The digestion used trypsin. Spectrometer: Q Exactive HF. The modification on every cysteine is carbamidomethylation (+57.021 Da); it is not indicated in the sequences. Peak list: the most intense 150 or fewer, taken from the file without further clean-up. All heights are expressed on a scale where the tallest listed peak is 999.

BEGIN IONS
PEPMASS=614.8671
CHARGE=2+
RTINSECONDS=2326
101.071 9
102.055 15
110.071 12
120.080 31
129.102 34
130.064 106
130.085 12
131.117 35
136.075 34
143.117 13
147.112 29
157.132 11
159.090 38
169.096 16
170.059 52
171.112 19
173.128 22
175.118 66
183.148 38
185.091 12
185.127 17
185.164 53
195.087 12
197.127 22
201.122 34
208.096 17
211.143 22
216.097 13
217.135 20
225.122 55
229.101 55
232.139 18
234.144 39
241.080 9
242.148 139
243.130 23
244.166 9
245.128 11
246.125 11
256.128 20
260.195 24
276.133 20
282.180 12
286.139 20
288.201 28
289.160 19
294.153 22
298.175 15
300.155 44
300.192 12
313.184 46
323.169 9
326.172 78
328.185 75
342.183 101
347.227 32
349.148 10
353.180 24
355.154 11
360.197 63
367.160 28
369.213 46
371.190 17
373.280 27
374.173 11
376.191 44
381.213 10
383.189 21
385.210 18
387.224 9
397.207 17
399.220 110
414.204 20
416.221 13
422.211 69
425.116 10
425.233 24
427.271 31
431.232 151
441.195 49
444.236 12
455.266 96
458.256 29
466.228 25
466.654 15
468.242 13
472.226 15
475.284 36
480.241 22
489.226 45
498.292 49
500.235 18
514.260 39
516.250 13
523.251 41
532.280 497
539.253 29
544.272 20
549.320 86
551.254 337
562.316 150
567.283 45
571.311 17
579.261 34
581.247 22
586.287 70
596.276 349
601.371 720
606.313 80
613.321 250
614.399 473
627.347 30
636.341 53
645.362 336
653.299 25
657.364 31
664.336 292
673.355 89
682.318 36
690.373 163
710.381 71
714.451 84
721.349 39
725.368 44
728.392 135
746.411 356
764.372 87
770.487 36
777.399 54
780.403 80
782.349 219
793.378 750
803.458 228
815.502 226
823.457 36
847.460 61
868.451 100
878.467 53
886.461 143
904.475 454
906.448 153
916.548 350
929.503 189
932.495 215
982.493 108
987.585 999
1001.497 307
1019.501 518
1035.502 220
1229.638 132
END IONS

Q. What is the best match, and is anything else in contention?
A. IQATTLPMILK (firm, 99%)

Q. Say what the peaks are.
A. 101.071 imm(Q) | 129.102 y1-H2O | 130.085 y1-NH3 | 147.112 y1 | 225.122 b2-NH3 | 242.148 b2 | 260.195 y2 | 313.184 b3 | 342.183 internal LPM | 373.280 y3 | 397.207 b4-NH3 | 455.266 internal LPMI | 549.320 y10-H2O²⁺ | 601.371 y5 | 714.451 y6 | 815.502 y7 | 916.548 y8 | 987.585 y9
Likely interfering peptide: SLVSLIQQAGGR [z=2] - 175.118 y1 | 201.122 b2 | 232.139 y2 | 289.160 y3 | 300.192 b3 | 360.197 y4 | 387.224 b4